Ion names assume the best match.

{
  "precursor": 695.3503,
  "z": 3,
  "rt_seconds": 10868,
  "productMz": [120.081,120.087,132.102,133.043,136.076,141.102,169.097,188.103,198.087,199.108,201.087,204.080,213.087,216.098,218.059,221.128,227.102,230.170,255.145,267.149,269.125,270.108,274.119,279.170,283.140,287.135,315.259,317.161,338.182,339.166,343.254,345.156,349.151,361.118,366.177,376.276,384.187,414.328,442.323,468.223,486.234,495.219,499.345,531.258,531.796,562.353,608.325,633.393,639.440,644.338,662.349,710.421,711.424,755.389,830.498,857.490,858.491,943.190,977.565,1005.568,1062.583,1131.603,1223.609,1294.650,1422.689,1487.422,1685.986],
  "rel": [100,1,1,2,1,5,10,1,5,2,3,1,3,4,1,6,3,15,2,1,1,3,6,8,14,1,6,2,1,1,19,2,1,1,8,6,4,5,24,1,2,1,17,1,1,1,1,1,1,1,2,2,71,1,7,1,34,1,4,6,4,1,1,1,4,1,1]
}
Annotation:
120.081  immonium F
132.102  y1
133.043  immonium C(cam)
141.102  PA-CO internal
169.097  PA internal
188.103  NT-CO internal
198.087  NT-H2O internal
199.108  EP-CO internal
201.087  AE internal
213.087  PD internal
216.098  NT internal
218.059  GC(cam) internal
227.102  EP internal
230.170  tag ion
269.125  ANT-H2O internal
270.108  GPD internal
279.170  y2
283.140  PAN internal
287.135  ANT internal
315.259  a1
343.254  b1
361.118  C(cam)AE internal
384.187  PANT internal
414.328  a2
442.323  b2
499.345  b3
531.258  PANTF internal
644.338  y6-H2O
662.349  y6
711.424  b5
830.498  a6
858.491  b6
977.565  a7
1005.568  b7
1062.583  b8
1422.689  b11
Rank 1: (tmt)-LVGPDFFGC(cam)AEPANTFL
Certainty: 0.99
Precursor error: +0.2 ppm | From protein: Stromelysin-3 (MMP11, P24347) | Protein's organism: Homo sapiens | Precursor neutral mass: 2083.029 Da

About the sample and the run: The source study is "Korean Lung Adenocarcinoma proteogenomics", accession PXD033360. Organism of origin: Homo sapiens. The sample: material: lung tissue; clinical group: never-smoker lung adenocarcinoma without EGFR or ALK alteration; extract: tryptic peptides, high-pH reversed-phase fraction, global proteome; fraction: 9. Protein cleavage by trypsin. Instrument = Q Exactive; fragmentation = HCD.